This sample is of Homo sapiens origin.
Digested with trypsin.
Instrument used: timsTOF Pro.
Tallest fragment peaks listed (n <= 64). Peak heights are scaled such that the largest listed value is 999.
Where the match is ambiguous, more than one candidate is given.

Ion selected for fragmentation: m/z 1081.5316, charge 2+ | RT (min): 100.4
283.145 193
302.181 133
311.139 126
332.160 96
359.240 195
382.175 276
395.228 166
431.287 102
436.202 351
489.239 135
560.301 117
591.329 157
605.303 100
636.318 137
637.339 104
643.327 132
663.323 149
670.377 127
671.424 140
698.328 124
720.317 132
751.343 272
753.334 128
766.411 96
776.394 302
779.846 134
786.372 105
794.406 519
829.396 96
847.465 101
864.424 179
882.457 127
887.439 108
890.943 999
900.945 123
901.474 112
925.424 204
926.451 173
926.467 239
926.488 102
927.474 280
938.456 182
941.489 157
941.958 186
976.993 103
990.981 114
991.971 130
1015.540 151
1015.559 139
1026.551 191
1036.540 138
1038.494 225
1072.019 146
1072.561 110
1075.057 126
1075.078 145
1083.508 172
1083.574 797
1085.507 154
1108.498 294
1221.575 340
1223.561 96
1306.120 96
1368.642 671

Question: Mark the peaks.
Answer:
436.20	y3 +C(pam)SR
636.32	y5 +SI
751.34	y6 +D
864.42	y7 +I
1108.50	y9 +DE
1221.58	y10 +I
1368.64	y11 +F
890.94	y15^2
926.47	y16^2 +A
311.14	b2 +FY
382.18	b3 +A
794.41	b7
941.49	b8 +F
663.32	b6-H2O
776.39	b7-H2O
1036.54	b9-H2O
283.15	a2
766.41	a7
332.16	internal YAP

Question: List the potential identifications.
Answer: FYAPTTIFIDEIDSIC(pam)SR
Confidence: 0.99

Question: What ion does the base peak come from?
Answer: It is y15^2 at m/z 890.943: the last 15 residues (PTTIFIDEIDSICSR), charge 2+.

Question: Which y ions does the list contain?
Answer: y3, y5, y6, y7, y9, y10, y11, y15 and y16.

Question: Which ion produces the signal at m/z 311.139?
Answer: m/z 311.139 is b2: the first 2 residues (FY), charge 1+.

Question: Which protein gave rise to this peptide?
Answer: Katanin p60 ATPase-containing subunit A-like 1 (KATNAL1, Q9BW62), residues 298 to 315.